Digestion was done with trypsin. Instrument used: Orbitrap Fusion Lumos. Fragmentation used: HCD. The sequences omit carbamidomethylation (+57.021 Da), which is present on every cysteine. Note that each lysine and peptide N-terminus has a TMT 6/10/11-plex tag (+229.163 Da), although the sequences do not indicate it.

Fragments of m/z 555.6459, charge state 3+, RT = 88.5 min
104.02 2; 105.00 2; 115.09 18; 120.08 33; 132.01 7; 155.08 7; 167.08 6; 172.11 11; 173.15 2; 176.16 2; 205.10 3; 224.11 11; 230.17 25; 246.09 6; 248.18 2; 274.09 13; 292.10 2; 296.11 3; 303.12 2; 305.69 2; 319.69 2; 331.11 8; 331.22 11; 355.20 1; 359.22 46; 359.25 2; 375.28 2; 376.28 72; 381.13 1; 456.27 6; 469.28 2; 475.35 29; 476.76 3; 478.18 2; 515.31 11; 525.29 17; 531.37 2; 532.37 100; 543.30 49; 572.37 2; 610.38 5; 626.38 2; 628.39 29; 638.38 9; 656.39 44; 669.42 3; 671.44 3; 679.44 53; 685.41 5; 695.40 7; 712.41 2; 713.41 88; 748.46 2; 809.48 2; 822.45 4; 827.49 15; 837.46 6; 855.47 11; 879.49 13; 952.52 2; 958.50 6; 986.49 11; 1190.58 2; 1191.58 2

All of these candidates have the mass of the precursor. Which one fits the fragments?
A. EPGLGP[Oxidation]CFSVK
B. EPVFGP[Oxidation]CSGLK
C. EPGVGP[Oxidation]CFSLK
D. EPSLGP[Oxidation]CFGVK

D fits best. Matching the b and y ions to the spectrum gives 6 for A, 3 for B, 3 for C and 13 for D.

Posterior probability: 90%
Matched peaks: {"120.08": "imm(F)", "205.10": "int FG", "230.17": "tag ion", "246.09": "int P[Oxidation]C-CO", "274.09": "int P[Oxidation]C", "331.11": "int GP[Oxidation]C", "331.22": "a1", "355.20": "int PSLG", "359.22": "b1", "359.25": "y1-NH3", "376.28": "y1", "456.27": "b2", "475.35": "y2", "476.76": "y6(2+)", "478.18": "int GP[Oxidation]CF", "515.31": "a3", "525.29": "b3-H2O", "532.37": "y3", "543.30": "b3", "628.39": "a4", "638.38": "b4-H2O", "656.39": "b4", "679.44": "y4", "685.41": "a5", "695.40": "b5-H2O", "713.41": "b5", "822.45": "y5-NH3", "952.52": "y6", "958.50": "a7", "986.49": "b7", "1190.58": "b9", "1191.58": "b9+i"}